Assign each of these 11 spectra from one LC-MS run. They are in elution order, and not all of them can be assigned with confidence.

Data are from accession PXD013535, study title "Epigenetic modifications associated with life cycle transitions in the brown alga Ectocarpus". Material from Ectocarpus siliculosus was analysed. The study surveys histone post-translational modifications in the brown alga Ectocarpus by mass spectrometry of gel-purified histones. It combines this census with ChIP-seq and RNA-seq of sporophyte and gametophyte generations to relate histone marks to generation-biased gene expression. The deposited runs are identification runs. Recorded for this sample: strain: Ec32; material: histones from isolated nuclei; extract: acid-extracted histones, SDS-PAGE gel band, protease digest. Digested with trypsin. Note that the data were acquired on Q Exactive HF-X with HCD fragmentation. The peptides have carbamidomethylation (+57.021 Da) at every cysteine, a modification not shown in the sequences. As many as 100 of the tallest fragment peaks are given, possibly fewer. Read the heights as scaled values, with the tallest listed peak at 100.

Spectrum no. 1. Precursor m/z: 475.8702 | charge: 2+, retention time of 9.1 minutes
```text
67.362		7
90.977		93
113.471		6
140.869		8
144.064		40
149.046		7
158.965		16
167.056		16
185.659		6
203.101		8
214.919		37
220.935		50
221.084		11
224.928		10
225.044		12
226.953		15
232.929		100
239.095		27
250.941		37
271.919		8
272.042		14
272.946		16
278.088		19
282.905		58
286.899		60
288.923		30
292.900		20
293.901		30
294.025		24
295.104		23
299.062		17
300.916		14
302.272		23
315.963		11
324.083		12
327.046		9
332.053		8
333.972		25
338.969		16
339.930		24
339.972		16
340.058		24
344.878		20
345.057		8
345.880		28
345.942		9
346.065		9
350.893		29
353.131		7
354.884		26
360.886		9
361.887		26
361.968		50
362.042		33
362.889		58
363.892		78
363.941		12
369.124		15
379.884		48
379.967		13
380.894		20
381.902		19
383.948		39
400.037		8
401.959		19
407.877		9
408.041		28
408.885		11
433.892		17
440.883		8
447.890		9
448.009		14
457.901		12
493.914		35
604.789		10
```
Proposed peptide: not identified
Precursor neutral mass: 949.726 Da

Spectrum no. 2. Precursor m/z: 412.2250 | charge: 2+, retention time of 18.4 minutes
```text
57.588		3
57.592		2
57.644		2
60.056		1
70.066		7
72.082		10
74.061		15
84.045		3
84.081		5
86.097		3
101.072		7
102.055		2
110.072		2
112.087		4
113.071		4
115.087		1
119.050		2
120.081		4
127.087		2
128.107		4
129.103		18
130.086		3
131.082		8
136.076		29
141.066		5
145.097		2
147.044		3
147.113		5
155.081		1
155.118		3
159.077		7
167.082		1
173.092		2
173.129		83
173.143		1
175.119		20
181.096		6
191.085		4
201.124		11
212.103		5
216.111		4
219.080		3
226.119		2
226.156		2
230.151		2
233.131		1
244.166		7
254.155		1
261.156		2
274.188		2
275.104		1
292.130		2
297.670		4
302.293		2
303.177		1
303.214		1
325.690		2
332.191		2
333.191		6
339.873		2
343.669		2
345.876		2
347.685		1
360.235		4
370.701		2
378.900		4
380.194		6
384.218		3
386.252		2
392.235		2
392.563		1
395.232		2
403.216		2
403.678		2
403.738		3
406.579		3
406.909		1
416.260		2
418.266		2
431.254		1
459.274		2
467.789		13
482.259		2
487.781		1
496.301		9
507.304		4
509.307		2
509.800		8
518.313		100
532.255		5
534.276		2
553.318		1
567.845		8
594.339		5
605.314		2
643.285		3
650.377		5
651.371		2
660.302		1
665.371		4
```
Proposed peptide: GTASFGKR
Estimated confidence: high, 90%
Molecular formula: C35H58N12O11
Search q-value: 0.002
Precursor neutral mass: 822.435 Da
Annotation: imm. T 74.061 | imm. K-NH3 84.081 | imm. R-NH3 112.087 | imm. F 120.081 | a(2)+ 131.082 | b(2)-H2O+ 141.066 | b(2)+ 159.077 | y(1)+ 175.119 | b(3)-H2O+ 212.103 | y(4)++ 254.155 | y(5)++ 297.670 | y(2)+ 303.214 | y(6)++ 333.191 | y(3)+ 360.235 | p-H2O++ 403.216 | y(4)+ 507.304 | y(5)+ 594.339 | y(6)+ 665.371

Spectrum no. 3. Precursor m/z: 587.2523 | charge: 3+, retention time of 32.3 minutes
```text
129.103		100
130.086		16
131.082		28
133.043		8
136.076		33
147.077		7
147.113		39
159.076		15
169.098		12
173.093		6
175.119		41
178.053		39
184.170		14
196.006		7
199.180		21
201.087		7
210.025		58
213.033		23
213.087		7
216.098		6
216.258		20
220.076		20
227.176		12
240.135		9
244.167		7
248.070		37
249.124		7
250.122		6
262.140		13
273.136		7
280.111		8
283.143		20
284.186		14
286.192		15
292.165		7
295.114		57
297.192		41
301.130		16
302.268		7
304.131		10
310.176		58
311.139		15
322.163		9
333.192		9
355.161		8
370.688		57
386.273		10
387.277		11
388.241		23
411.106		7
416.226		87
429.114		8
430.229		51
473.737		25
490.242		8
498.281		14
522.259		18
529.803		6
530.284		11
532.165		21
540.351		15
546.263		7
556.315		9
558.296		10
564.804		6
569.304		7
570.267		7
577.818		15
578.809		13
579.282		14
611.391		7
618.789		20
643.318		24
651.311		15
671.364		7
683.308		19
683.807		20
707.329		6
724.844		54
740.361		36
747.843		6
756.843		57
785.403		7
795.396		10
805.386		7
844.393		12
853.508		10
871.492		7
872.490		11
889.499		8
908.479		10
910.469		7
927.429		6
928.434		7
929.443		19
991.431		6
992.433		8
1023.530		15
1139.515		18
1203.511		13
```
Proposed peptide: SCFEGRPGAEM(ox)PDYK
Estimated confidence: high, 90%
Molecular formula: C74H110N20O26S2
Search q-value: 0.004
Precursor neutral mass: 1758.735 Da
Annotation: y(1)-H2O+ 129.103 | y(1)-NH3+ 130.086 | imm. C(cam) 133.043 | imm. Y 136.076 | y(2)-NH3++ 147.077 | y(1)+ 147.113 | a(2)+ 220.076 | b(2)+ 248.070 | y(2)-H2O+ 292.165 | y(2)+ 310.176 | y(4)+ 522.259 | y(11)++ 618.789 | y(12)-CH4SO++ 651.311 | y(12)++ 683.308 | y(12)++ isotope 683.807 | y(13)-CH4SO++ 724.844 | y(13)-H2O++ 747.843 | y(13)++ 756.843

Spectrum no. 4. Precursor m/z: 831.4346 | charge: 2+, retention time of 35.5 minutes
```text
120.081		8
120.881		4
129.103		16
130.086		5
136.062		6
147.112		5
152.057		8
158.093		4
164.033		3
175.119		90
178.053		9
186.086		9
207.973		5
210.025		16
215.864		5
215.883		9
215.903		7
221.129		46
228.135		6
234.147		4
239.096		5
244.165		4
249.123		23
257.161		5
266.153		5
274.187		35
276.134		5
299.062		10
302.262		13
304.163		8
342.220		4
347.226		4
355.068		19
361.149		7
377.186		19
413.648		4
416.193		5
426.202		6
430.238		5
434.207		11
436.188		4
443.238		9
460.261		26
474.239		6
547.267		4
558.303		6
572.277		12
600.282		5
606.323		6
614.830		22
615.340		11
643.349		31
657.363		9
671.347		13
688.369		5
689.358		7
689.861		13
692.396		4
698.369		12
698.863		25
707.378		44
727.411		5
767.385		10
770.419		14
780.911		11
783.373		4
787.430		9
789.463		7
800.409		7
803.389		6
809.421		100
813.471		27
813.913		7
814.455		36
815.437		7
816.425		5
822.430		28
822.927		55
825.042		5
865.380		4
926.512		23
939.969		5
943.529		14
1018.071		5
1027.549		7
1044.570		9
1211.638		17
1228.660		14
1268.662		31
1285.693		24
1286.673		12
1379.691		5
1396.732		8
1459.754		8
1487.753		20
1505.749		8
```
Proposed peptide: unassigned
Precursor neutral mass: 1660.855 Da

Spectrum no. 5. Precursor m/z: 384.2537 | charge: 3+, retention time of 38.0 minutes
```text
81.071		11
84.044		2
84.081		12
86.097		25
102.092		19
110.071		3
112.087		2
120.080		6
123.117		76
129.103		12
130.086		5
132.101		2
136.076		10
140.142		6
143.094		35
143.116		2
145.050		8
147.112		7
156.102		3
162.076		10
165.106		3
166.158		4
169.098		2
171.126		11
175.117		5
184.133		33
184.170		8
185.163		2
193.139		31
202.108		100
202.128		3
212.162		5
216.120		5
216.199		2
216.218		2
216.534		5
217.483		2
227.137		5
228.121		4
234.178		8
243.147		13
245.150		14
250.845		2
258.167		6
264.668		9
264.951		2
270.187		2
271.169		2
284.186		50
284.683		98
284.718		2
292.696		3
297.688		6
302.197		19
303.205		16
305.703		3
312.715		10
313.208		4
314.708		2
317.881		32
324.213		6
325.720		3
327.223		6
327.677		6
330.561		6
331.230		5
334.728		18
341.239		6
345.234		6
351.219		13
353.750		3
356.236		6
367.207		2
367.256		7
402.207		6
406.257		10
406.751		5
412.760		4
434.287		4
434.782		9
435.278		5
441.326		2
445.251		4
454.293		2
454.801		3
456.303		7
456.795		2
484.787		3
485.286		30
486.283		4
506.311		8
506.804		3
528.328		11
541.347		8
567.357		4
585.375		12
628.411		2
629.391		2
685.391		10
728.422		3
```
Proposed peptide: unassigned
Precursor neutral mass: 1149.739 Da

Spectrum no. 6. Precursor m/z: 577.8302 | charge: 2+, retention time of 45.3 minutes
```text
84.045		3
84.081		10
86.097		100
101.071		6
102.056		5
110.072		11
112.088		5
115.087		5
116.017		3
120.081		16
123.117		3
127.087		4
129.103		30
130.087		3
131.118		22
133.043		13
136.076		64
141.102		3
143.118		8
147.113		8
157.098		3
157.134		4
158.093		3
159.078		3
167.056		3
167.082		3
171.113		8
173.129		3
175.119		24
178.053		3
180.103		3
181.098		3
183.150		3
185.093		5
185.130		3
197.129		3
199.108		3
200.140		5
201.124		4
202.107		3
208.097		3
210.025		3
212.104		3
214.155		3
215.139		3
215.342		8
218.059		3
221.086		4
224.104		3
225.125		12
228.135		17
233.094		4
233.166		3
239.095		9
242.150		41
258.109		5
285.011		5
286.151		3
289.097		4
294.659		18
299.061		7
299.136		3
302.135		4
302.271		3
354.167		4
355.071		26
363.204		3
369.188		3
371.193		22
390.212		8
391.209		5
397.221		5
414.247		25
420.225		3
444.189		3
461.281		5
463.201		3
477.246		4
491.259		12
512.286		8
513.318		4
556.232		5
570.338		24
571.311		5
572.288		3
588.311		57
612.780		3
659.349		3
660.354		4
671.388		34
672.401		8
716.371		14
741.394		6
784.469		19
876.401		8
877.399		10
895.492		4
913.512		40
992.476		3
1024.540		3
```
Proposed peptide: LQELTGVPAAR
Estimated confidence: very high, 99%
Molecular formula: C50H87N15O16
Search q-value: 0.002
Precursor neutral mass: 1153.646 Da
Annotation: imm. E-H2O 84.045 | imm. L/I 86.097 | imm. Q 101.071 | imm. E 102.056 | imm. R-NH3 112.088 | y(1)-NH3+ 158.093 | y(1)+ 175.119 | a(2)+ 214.155 | b(2)-NH3+ 225.125 | b(2)+ 242.150 | b(3)-NH3+ 354.167 | b(3)+ 371.193 | y(4)-NH3+ 397.221 | y(4)+ 414.247 | y(10)-H2O++ 512.286 | y(5)+ 513.318 | y(6)+ 570.338 | y(7)+ 671.388 | y(8)+ 784.469 | y(9)+ 913.512 | y(10)-NH3+ 1024.540
Another precursor seems to contribute: GGLYGGPSYCGAPTSQR, charge 3, m/z 576.60; its peaks: b(3)+ 228.135 | y(3)+ 390.212 | y(4)+ 491.259 | y(5)+ 588.311 | y(6)+ 659.349 | y(7)+ 716.371 | y(8)+ 876.401

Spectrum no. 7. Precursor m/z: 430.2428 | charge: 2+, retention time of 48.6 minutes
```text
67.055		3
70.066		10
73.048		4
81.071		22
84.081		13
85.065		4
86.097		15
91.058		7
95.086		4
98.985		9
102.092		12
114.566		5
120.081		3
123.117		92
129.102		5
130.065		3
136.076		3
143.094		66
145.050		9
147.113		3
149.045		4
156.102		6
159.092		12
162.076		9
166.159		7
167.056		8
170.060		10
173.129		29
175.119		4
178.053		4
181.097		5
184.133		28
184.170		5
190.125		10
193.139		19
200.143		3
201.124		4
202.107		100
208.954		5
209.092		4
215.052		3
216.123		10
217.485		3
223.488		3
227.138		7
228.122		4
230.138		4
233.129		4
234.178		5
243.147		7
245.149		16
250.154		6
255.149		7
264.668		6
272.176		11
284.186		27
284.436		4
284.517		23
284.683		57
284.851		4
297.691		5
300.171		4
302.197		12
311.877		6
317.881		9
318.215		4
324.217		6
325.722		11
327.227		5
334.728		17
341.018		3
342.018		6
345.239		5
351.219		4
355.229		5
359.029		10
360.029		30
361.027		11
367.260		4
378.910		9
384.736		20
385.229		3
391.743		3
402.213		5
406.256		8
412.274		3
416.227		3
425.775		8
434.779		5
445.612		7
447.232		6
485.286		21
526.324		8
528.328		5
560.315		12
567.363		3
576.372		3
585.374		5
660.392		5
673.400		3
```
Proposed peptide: WLLSANR
Estimated confidence: low, 45%
Precursor neutral mass: 858.471 Da
Annotation: imm. L/I 86.097 | imm. W 159.092 | y(1)+ 175.119 | a(2)+ 272.176 | b(2)+ 300.171 | y(4)+ 447.232 | y(5)+ 560.315 | y(6)+ 673.400

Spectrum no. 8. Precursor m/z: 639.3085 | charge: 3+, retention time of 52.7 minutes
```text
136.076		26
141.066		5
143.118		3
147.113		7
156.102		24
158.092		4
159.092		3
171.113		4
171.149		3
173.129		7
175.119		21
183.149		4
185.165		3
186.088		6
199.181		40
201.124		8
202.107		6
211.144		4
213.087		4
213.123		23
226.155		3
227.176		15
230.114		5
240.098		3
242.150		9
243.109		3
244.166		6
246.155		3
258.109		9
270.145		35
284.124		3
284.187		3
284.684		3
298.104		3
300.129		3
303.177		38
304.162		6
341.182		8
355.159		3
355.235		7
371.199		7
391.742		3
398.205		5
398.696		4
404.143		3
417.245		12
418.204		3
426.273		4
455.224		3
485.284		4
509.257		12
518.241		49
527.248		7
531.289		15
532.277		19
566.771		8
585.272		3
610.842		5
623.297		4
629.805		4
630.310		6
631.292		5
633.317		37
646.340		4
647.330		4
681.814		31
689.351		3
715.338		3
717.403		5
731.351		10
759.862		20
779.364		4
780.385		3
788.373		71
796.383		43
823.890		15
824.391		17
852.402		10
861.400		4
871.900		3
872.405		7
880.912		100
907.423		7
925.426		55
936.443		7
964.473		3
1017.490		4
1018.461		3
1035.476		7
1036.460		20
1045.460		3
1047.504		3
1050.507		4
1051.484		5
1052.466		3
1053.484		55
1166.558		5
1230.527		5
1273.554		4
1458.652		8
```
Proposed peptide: unidentified
Precursor neutral mass: 1914.904 Da

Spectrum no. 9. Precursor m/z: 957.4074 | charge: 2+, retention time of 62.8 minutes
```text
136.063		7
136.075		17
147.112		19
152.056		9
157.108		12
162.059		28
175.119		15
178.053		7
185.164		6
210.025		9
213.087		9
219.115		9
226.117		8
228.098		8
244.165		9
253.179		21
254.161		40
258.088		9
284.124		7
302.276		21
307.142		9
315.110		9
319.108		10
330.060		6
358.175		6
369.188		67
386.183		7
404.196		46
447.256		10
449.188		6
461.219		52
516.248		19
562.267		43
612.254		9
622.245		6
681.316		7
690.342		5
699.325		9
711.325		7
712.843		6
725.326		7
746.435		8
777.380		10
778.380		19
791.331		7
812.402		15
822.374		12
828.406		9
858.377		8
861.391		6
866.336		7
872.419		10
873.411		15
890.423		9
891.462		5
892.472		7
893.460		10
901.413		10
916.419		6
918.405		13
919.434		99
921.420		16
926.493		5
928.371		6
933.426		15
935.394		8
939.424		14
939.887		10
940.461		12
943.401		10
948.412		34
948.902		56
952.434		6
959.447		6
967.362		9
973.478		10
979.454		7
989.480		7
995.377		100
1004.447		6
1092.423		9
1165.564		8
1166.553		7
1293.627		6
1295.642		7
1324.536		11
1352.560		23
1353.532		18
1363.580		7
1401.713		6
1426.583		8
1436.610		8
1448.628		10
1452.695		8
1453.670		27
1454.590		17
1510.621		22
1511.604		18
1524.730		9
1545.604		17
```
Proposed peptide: no confident match
Precursor neutral mass: 1912.800 Da

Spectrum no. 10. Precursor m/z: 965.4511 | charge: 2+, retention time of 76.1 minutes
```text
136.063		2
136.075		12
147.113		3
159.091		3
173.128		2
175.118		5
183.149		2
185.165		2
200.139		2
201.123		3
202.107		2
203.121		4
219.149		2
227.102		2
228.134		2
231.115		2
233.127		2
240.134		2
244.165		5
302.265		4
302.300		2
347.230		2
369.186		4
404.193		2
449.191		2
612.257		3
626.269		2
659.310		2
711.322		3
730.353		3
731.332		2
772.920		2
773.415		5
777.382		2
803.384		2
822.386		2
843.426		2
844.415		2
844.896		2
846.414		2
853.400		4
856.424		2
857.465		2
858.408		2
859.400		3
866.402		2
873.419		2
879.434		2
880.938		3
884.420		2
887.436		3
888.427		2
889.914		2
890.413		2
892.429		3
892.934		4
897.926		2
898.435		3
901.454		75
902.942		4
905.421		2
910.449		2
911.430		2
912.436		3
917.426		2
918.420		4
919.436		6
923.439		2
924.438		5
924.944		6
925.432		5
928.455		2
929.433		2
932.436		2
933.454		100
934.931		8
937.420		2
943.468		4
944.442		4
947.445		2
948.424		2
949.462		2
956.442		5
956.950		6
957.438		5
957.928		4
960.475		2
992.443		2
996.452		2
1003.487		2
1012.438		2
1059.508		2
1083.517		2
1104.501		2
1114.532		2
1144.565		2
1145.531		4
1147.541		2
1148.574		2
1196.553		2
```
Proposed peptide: unknown
Precursor neutral mass: 1928.888 Da

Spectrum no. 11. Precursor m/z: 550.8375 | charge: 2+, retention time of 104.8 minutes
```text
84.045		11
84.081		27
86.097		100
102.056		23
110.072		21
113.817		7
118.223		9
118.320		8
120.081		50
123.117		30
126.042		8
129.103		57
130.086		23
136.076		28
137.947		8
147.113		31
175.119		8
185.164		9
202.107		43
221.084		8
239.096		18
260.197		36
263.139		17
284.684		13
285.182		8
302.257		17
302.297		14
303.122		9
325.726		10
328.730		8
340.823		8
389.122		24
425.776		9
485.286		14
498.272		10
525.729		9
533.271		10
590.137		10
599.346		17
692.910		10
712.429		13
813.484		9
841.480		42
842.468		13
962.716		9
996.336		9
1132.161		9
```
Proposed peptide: unidentified
Precursor neutral mass: 1099.660 Da